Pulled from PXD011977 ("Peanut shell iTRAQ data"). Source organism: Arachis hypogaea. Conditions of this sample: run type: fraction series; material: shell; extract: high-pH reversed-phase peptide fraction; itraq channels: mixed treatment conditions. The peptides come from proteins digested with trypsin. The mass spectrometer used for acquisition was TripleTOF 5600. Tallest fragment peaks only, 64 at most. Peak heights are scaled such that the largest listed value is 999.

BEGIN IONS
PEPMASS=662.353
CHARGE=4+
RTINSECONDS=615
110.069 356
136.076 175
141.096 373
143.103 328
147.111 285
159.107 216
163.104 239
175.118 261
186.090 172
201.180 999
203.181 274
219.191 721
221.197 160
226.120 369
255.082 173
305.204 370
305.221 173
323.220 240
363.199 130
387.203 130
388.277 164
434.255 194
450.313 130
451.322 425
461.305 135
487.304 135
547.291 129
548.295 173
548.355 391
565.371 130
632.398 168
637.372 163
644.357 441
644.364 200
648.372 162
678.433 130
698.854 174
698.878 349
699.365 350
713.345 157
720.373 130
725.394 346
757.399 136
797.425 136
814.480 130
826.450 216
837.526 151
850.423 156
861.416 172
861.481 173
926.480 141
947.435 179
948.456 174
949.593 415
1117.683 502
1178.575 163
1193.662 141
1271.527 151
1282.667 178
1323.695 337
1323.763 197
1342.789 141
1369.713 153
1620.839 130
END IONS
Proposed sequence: (itraq8)-EWNDK(itraq8)NPQVTTC(cam)NK(itraq8)
Posterior probability: 90%
Calculated monoisotopic mass: 2645.4000 Da; Backbone bonds with an ion: 6 of 13; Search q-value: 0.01; Precursor neutral mass: 2645.383 Da; Order not fixed by the main ion series: W2-Q8, V9-T10
Fragment annotation: y1 = 451.322, y2 = 565.371, y3 = 725.394, y3²⁺ = 363.199, y4 = 826.450, b1 = 434.255, b8 = 1620.839